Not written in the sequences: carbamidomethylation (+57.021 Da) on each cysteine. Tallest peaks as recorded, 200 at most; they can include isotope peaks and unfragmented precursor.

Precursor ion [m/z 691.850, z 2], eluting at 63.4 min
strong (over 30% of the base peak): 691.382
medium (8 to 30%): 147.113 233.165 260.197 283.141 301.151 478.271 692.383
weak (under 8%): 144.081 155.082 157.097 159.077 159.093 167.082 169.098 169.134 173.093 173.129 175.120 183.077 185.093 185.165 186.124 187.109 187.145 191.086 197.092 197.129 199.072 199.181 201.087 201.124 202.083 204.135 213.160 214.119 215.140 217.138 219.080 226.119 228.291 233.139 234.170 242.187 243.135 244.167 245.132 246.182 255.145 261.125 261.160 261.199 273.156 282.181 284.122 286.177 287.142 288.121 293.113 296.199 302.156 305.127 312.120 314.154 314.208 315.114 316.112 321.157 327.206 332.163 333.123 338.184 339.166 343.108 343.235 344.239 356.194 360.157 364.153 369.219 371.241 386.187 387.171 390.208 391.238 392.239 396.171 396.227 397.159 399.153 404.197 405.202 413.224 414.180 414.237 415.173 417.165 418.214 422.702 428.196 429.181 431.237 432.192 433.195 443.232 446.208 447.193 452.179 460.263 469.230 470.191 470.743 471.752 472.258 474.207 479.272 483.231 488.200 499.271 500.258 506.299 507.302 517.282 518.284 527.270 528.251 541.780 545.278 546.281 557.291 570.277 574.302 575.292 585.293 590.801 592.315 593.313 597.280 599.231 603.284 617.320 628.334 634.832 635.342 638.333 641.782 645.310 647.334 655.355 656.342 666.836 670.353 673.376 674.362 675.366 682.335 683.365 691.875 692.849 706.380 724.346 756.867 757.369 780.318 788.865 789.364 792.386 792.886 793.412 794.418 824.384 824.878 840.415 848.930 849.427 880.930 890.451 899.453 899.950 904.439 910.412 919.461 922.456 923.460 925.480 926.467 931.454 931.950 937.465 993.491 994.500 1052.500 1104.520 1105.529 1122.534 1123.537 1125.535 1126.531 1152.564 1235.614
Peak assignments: 147.113 (y1) | 246.182 (y2) | 343.235 (y3) | 506.299 (y4) | 635.342 (y5) | 706.380 (y6) | 793.412 (y7) | 922.456 (y8) | 993.491 (y9) | 1122.534 (y10) | 1235.614 (y11) | 261.160 (b2) | 390.208 (b3) | 904.439 (y8-H2O) | 1104.520 (y10-H2O) | 443.232 (b4-H2O) | 233.165 (a2) | 288.121 (int. AES) | 364.153 (int. AEY) | 417.165 (int. EAES) | 234.170 (a2 isotope) | 344.239 (y3 isotope) | 507.302 (y4 isotope) | 794.418 (y7 isotope) | 923.460 (y8 isotope) | 994.500 (y9 isotope) | 1105.529 (y10-H2O isotope) | 1123.537 (y10 isotope)
Candidate peptides: {"FIEAESAEYPVK": "99%"}
Formula: C64H95N13O21
Explained intensity: 15%
Protein: L-2-hydroxyglutarate dehydrogenase, mitochondrial (A0A8R1WM49)
Protein positions: 211-222
Likely interfering peptide: SPFDPPDAPDTPK/2 at m/z 692.33, with 185.093 (b2) | 244.167 (y2) | 332.163 (b3) | 557.291 (y5) | 628.334 (y6) | 840.415 (y8) | 937.465 (y9) | 1052.500 (y10)

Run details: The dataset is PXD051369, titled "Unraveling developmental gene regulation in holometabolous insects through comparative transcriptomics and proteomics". Biological source: Bombyx mori. The sample: material: whole animal; time: pupa, day 3 post-pupation; stage: pupa. Proteins were digested with trypsin. Fragmentation was carried out by HCD, with Orbitrap Exploris 480 as the instrument.